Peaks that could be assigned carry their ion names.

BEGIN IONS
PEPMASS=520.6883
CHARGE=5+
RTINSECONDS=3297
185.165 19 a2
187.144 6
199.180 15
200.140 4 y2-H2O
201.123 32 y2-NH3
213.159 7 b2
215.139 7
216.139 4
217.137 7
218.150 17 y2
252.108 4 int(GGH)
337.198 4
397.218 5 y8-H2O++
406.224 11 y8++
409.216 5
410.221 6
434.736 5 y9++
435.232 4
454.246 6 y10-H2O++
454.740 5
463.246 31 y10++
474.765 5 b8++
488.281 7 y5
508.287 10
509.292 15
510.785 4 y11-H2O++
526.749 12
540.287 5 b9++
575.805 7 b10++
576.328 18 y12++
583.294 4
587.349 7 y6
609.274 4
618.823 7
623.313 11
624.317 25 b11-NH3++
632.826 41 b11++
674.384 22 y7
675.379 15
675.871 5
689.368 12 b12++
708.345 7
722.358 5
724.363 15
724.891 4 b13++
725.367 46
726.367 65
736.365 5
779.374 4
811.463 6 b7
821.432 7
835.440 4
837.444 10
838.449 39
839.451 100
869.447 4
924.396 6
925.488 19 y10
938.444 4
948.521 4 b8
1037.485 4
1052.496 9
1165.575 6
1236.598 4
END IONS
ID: IVKDNQIHMANLAIIGGHSVNGVAK
Posterior probability: 99%
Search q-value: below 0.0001 | Protein match: Alpha-1,4 glucan phosphorylase (IGS65_001035, A0AAX1K3M9) | Protein's organism: Streptococcus mutans | Observed mass: 2598.405 Da
Further peaks fit a co-eluting peptide: SIITDVYAR (2+), giving y3 = 409.216, y4 = 508.287, y5 = 623.313, y6 = 724.363, y7 = 837.444

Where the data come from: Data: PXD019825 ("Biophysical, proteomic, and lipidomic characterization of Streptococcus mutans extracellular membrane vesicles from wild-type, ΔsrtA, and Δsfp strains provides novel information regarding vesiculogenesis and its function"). The biological material was derived from Streptococcus mutans serotype C. The sample: material: cytoplasmic membrane; medium: Terleckyj defined medium; genotype: srtA deletion. The peptides come from proteins digested with trypsin. Which instrument? Q Exactive HF.